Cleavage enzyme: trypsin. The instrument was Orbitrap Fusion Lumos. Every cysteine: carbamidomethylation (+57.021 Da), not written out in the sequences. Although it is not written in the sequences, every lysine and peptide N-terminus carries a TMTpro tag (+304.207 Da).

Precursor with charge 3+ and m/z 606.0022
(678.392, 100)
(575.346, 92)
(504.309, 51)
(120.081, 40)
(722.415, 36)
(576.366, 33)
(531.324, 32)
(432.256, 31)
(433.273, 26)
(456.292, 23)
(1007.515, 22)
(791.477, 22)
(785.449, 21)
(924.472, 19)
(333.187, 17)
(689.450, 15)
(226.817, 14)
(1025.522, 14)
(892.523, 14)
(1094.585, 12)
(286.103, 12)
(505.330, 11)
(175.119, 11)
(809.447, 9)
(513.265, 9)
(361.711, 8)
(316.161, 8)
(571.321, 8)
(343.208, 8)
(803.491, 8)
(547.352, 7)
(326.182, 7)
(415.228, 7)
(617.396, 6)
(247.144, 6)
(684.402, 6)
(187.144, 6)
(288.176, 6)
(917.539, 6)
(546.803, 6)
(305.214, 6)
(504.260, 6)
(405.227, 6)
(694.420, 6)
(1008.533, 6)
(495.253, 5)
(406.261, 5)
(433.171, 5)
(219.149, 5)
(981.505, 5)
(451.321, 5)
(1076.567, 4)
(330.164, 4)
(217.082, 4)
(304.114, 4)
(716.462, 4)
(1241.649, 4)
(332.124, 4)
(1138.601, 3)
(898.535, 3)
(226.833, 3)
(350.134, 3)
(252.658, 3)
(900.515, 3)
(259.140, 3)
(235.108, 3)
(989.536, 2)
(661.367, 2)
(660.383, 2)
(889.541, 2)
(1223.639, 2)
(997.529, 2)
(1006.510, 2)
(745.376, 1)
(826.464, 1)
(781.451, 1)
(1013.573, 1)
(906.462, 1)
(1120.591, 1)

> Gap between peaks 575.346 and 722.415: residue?
gap=147.069; residue=phenylalanine (F); residue mass=147.068

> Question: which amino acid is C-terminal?
That is arginine (R).

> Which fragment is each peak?
- 175.119: y_1 +R
- 333.187: y_3 +GT
- 432.256: y_4 +V
- 531.324: y_5 +V
- 678.392: y_6 +F
- 791.477: y_7 +I
- 892.523: y_8 +T
- 1094.585: y_10 +SD
- 1241.649: y_11 +F
- 433.273: b_1 +Q
- 504.309: b_2 +A
- 575.346: b_3 +A
- 722.415: b_4 +F
- 809.447: b_5 +S
- 924.472: b_6 +D
- 1025.522: b_7 +T
- 1138.601: b_8 +I
- 259.140: y_2-NH3
- 316.161: y_3-NH3
- 415.228: y_4-NH3
- 660.383: y_6-H2O
- 661.367: y_6-NH3
- 989.536: y_9-H2O
- 1076.567: y_10-H2O
- 1223.639: y_11-H2O
- 906.462: b_6-H2O
- 1007.515: b_7-H2O
- 1120.591: b_8-H2O
- 547.352: a_3
- 694.420: a_4
- 781.451: a_5
- 997.529: a_7
- 217.082: int. DT
- 219.149: int. FV-CO
- 235.108: int. FS
- 247.144: int. FV
- 286.103: int. SDT-H2O
- 304.114: int. SDT
- 330.164: int. DTI
- 332.124: int. FSD-H2O
- 350.134: int. FSD
- 120.081: immonium F
- 305.214: cleaved tag

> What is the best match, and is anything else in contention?
QAAFSDTIFVVGTR
P(correct): 99%
Probably mixed in: TVALNNITLDIPAR (3+, m/z 605.69): y_3 343.208, y_4 456.292, b_2 505.330, y_5 571.321, b_3 576.366, y_6 684.402, b_4 689.450, y_7 785.449, b_5 803.491, y_8 898.535, b_6 917.539